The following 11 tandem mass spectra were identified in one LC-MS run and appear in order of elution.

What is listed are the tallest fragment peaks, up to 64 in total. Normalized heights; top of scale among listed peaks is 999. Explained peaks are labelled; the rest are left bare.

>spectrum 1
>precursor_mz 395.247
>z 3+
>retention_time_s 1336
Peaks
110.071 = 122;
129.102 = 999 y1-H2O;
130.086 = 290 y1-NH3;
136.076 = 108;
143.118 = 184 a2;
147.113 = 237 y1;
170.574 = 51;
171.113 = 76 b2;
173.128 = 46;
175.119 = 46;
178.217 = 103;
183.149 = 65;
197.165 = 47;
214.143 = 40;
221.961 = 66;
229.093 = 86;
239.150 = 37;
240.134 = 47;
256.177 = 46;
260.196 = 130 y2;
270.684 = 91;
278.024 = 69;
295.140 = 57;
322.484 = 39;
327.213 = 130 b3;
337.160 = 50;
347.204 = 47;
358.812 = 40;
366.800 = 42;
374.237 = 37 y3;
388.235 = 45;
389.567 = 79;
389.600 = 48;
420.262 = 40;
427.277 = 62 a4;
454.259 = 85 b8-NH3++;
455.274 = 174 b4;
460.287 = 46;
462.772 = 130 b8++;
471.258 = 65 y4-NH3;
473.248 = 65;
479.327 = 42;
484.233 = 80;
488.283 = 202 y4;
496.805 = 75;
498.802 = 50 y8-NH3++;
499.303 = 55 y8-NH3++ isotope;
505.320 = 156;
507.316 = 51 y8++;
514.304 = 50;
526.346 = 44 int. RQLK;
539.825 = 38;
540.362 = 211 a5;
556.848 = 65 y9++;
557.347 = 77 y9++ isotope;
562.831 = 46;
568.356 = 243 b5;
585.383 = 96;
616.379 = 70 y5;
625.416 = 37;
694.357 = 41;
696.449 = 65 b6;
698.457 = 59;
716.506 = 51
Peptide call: AVRQLKNNLK 99%
Modifications: none
Matched intensity: 60%
Cleavages seen: 9 of 9
Observed mass: 1182.719 Da

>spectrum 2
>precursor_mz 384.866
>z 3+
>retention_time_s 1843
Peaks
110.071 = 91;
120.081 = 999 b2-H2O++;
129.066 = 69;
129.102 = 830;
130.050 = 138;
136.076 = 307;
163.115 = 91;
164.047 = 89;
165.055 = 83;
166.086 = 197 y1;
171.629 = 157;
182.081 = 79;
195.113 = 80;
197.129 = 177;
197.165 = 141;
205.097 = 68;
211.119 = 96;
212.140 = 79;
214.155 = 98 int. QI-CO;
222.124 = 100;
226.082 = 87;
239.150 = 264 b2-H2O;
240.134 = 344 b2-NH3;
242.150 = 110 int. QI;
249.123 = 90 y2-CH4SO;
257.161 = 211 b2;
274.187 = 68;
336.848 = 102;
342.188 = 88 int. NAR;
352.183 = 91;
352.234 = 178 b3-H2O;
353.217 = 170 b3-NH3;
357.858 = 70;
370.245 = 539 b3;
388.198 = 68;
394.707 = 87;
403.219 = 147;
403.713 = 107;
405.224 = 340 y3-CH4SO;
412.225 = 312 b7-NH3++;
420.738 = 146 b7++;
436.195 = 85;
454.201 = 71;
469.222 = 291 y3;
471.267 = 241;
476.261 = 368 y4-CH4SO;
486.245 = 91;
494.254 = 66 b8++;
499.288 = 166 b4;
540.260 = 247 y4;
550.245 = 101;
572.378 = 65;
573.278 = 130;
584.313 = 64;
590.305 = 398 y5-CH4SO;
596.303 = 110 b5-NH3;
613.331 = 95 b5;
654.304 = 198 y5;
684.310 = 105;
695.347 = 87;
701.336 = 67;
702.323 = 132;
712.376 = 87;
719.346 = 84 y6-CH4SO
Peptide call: KQIENARM[Oxidation]F 99%
Modifications: oxidation on M8
Matched intensity: 56%
Cleavages seen: 7 of 8
Observed mass: 1151.576 Da

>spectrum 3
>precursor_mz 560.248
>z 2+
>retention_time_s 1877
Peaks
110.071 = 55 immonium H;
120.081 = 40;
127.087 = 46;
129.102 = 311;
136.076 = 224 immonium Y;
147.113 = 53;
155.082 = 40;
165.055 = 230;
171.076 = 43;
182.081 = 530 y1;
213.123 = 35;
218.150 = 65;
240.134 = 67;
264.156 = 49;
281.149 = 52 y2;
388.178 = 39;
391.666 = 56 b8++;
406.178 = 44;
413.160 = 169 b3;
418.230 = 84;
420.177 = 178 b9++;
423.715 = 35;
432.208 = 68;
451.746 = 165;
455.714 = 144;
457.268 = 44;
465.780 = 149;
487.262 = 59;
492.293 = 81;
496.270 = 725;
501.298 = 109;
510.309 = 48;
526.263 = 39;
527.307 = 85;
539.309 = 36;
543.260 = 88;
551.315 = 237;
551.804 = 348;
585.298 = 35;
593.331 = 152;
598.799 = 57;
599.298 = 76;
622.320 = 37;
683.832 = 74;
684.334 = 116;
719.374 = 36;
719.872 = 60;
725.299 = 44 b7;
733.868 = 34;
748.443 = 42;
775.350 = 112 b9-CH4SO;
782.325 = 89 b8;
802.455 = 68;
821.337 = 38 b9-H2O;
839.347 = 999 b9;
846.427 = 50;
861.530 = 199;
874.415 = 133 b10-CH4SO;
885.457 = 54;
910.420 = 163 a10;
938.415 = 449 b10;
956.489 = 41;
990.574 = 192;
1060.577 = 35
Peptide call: M[Oxidation]QHPGSAGGVY 99%
Modifications: oxidation on M1
Matched intensity: 40%
Cleavages seen: 5 of 10
Observed mass: 1118.481 Da
Looks chimeric with: KELQRFKAV/2 at m/z 559.84, with y6 = 748.443, b6 = 802.455, y7 = 861.530, y8 = 990.574

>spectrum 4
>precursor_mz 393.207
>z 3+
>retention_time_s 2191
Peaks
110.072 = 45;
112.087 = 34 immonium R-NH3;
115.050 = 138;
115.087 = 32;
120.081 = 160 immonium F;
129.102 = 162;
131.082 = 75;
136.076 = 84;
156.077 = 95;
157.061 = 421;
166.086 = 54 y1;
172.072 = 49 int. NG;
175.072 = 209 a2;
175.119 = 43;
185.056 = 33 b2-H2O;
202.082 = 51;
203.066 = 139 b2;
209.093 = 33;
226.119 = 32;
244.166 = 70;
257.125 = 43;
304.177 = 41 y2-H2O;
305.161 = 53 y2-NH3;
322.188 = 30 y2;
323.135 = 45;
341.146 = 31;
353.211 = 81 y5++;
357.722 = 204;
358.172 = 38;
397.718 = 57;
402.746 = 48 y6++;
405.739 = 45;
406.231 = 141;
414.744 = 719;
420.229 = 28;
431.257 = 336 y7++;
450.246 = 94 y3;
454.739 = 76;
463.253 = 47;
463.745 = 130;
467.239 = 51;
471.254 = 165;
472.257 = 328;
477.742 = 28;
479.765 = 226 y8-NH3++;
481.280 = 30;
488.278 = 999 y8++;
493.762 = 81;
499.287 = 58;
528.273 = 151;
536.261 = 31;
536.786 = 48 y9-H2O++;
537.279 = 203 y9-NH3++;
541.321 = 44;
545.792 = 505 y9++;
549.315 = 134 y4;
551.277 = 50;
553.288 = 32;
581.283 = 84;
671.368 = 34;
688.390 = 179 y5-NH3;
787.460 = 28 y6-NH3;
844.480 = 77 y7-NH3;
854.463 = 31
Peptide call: SDNGVRVQRF 99%
Modifications: none
Matched intensity: 48%
Cleavages seen: 9 of 9
Observed mass: 1176.599 Da

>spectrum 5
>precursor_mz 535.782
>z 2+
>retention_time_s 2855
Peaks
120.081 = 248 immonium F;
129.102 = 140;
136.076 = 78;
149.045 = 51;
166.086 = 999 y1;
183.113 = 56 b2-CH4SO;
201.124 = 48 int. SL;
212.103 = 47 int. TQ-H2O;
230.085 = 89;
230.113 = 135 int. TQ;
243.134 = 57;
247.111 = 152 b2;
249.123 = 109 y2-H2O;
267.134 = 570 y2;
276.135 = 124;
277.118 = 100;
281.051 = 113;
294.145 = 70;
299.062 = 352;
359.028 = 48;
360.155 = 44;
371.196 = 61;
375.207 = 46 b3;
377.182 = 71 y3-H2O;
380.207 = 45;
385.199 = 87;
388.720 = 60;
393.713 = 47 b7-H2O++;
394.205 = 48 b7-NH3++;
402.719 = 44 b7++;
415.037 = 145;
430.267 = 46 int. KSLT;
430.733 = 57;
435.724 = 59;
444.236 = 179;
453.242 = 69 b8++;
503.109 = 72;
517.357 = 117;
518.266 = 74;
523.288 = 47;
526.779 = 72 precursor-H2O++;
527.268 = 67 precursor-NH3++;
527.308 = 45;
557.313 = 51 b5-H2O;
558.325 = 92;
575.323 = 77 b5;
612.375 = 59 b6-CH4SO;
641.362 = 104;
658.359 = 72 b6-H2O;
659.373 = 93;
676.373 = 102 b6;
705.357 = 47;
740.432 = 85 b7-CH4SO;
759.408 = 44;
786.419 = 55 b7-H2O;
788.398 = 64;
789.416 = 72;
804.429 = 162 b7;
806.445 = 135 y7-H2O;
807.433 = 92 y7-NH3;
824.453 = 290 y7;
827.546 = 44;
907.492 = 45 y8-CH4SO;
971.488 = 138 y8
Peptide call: VM[Oxidation]KSLTQTF 99%
Modifications: oxidation on M2
Matched intensity: 60%
Cleavages seen: 7 of 8
Observed mass: 1069.549 Da

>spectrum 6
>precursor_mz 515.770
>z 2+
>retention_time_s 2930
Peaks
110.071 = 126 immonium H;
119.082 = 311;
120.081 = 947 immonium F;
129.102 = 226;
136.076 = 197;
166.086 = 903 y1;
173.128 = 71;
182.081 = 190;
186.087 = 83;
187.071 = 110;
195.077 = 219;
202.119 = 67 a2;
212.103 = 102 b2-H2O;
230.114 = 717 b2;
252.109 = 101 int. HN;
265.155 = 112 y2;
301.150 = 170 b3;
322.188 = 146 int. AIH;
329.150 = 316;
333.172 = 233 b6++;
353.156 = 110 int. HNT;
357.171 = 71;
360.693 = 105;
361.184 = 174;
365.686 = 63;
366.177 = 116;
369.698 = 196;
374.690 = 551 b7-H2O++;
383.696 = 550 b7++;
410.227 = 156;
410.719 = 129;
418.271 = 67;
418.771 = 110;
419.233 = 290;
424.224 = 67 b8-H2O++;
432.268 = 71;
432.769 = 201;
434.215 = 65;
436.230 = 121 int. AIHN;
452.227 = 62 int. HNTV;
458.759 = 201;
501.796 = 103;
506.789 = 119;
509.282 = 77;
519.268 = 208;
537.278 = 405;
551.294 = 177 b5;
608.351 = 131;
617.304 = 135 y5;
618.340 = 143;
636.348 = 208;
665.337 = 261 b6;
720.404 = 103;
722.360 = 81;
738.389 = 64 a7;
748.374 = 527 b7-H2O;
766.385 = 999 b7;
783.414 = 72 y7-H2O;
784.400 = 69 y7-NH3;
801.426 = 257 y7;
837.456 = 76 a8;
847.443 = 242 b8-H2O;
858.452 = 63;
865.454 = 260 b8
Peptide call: TQAIHNTVF 99%
Modifications: none
Matched intensity: 60%
Cleavages seen: 7 of 8
Observed mass: 1029.525 Da

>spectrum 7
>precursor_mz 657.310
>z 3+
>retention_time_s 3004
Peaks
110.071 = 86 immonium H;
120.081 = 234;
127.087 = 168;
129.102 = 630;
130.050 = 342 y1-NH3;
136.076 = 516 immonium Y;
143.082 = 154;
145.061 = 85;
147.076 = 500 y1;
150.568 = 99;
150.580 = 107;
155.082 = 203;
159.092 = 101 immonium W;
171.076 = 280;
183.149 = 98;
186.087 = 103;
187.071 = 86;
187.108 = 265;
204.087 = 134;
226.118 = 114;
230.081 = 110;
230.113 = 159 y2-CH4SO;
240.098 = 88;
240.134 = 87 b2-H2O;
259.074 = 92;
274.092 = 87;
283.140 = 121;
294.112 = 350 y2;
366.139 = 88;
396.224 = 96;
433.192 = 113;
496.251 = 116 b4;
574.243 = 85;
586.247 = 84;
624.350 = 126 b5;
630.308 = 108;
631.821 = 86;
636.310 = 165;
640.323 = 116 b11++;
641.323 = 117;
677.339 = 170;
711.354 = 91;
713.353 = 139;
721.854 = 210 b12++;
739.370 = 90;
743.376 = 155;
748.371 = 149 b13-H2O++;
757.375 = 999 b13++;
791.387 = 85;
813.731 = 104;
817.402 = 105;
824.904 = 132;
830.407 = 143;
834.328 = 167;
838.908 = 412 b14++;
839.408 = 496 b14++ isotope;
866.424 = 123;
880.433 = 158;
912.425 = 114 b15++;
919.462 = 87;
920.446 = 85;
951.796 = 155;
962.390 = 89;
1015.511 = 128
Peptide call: KETHKPLGDWSYAYM[Oxidation]Q 90%
Modifications: oxidation on M15
Matched intensity: 43%
Cleavages seen: 7 of 15
Observed mass: 1968.908 Da

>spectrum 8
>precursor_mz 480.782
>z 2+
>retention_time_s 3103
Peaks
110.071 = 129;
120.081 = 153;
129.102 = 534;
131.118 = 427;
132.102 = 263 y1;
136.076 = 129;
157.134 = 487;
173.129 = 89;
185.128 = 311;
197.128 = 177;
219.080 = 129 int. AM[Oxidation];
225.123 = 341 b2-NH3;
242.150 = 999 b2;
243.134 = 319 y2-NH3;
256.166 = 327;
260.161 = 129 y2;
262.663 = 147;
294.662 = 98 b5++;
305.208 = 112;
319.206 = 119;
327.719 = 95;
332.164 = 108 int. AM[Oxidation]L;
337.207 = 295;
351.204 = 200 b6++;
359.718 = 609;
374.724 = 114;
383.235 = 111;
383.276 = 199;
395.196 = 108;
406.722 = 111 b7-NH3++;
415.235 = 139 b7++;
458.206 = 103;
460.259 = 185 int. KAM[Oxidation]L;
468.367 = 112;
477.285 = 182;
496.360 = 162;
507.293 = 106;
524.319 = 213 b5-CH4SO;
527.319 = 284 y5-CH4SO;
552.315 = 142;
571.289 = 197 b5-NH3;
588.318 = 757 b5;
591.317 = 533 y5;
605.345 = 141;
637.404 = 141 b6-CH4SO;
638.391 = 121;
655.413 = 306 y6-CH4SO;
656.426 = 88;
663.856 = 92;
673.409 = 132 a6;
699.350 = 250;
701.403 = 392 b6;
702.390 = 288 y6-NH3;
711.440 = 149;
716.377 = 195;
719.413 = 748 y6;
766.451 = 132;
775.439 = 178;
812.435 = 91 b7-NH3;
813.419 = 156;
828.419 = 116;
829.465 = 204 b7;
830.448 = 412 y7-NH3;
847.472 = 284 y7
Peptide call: LQKAM[Oxidation]LQL 99%
Modifications: oxidation on M5
Matched intensity: 53%
Cleavages seen: 6 of 7
Observed mass: 959.549 Da

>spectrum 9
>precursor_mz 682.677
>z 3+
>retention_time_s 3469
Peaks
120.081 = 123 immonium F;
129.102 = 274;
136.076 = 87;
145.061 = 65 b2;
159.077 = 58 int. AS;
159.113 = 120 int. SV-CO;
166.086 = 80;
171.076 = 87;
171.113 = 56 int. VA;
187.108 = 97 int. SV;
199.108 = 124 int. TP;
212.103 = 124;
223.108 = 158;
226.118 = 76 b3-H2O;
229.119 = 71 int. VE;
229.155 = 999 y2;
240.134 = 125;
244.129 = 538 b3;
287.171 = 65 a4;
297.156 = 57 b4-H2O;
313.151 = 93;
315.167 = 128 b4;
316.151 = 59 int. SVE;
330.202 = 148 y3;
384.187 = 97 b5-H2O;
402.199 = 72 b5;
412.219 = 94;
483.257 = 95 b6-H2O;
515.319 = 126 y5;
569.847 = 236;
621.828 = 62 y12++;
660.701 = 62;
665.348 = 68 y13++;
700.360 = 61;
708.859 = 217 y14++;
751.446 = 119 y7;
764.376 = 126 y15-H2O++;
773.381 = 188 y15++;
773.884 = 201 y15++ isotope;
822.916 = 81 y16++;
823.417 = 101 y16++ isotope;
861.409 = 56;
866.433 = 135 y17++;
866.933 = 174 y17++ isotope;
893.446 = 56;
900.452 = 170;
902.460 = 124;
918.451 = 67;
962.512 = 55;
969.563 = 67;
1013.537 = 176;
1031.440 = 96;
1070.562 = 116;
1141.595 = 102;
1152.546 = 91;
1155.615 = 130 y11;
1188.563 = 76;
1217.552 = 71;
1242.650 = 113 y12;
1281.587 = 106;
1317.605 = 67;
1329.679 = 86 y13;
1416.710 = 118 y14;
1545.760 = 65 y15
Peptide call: SGVASVESSSGEAFHVGKTPI 99%
Modifications: none
Matched intensity: 63%
Cleavages seen: 13 of 20
Observed mass: 2045.009 Da
Looks chimeric with: TSNVAREAALGAGF/2 at m/z 682.35, with y1 = 166.086, y2 = 223.108, b9 = 900.452, y10 = 962.512, b10 = 1013.537, b11 = 1070.562, b12 = 1141.595

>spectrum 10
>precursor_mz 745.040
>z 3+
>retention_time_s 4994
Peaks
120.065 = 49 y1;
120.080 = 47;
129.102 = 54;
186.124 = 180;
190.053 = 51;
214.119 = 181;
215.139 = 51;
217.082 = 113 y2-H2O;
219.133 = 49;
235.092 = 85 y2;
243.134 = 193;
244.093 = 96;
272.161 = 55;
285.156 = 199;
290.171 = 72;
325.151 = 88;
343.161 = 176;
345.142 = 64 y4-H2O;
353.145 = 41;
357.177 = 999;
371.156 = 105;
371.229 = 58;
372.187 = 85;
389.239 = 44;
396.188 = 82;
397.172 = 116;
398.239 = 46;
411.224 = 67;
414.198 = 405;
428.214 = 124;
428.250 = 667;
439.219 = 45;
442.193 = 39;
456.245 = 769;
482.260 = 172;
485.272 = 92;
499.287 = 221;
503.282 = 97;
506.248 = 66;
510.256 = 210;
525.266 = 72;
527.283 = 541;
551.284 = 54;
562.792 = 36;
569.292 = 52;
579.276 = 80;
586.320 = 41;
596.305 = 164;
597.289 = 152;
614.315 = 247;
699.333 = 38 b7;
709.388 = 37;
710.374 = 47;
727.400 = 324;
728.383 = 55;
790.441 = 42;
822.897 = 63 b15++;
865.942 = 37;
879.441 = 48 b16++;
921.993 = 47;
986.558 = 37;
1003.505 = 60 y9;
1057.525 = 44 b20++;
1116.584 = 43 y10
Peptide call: [Gln->pyro-Glu]-QKTGTAEMSSILEERILGADT 90%
Modifications: cyclisation to pyroglutamate on the N-terminus
Matched intensity: 7%
Cleavages seen: 7 of 20
Observed mass: 2232.098 Da

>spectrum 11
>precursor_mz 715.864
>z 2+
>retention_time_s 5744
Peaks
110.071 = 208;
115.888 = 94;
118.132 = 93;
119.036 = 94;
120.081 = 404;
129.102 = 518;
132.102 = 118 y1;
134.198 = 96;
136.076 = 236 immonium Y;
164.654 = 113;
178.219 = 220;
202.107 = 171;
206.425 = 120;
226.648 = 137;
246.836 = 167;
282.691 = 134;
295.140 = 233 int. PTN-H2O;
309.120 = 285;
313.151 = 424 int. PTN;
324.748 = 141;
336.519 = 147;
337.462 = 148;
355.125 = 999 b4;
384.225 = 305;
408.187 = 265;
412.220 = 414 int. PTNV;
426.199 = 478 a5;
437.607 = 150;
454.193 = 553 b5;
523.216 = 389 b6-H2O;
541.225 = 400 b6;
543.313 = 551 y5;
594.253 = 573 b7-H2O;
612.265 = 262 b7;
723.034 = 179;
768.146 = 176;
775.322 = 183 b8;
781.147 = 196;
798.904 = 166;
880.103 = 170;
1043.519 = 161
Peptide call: [Gln->pyro-Glu]-QAGDVSAYIPTNVI 99%
Modifications: cyclisation to pyroglutamate on the N-terminus
Matched intensity: 53%
Cleavages seen: 7 of 13
Observed mass: 1429.713 Da

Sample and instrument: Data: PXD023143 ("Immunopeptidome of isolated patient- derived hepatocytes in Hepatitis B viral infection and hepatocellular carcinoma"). The sample is from Homo sapiens. Keep in mind that nobody digested this sample with a protease before measuring it. Recorded with HCD fragmentation (instrument: Orbitrap Fusion Lumos).